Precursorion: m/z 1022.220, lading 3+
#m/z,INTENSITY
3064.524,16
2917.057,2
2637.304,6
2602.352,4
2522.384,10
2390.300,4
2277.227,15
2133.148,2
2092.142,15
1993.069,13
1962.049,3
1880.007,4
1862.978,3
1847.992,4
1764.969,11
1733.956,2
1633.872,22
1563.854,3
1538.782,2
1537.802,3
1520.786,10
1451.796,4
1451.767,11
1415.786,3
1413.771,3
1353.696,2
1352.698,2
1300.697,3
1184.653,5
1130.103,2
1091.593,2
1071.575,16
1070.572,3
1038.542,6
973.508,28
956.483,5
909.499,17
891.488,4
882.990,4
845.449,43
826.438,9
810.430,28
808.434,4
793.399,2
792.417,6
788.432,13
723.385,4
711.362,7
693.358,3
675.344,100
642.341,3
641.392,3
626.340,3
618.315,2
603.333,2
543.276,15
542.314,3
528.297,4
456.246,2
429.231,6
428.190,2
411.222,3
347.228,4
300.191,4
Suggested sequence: SVLENPAVVESQVVSIIDLVQGIPC(+57.02)AVTK 99%
Modified residues: carbamidomethylation on C25 | Elemental formula: C135H230N34O44S | Monoisotopic mass: 3063.6526 Da | Intensity explained: 78% | Bonds covered: 19 of 28 | Protein: Complement component 6, duplicate 2 (LOC116034818, A0A8D0DE00) | Position in protein: 507-535
Fragment ions:
b3 300.19
y3 347.23
b4-H2O 411.22
b4 429.23
int. VLEN 456.25
b5 543.28
y12-NH3++ 642.34
y6 675.34
b7-H2O 693.36
b7 711.36
y7 788.43
b8-H2O 792.42
b8-NH3 793.40
b8 810.43
y8 845.45
b9-H2O 891.49
b9 909.50
y9-NH3 956.48
y9 973.51
b10 1038.54
y12 1300.70
b13 1352.70
b13 isotope 1353.70
y13 1413.77
b14 1451.77
b15-H2O 1520.79
b15 1538.78
b16-H2O 1633.87
b17 1764.97
b18-NH3 1862.98
b18 1880.01
b19 1993.07
b20 2092.14
b22 2277.23
b23 2390.30
y24 2522.38

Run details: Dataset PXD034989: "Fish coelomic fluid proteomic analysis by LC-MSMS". Peptides were generated by digestion with trypsin. Instrument used: timsTOF Pro.